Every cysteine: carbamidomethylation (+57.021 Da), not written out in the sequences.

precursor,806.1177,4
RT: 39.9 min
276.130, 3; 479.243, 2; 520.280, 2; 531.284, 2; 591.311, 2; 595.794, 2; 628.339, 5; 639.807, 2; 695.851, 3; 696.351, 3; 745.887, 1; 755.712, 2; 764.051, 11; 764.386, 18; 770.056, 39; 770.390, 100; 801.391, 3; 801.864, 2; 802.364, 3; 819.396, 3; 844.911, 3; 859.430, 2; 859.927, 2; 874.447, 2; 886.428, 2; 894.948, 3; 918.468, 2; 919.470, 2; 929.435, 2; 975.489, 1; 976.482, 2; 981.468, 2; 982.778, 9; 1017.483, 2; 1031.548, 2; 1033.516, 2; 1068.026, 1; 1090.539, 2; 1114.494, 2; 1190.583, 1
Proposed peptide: FQCEGSETHLALCPIVQHPEDTCIHSR
Certainty: about even
Competing matches: -
Precursor neutral mass: 3220.442 Da
Identified fragments: 276.130 = b2; 801.864 = precursor-17(4+); 844.911 = y14(2+); 886.428 = y23(3+); 929.435 = y24(3+); 981.468 = y16(2+); 982.778 = y25(3+); 1114.494 = y9

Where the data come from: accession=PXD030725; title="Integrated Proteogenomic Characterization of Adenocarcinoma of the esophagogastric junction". The sample derives from Homo sapiens. Digestion of the proteins employed trypsin. The instrument used was autoflex.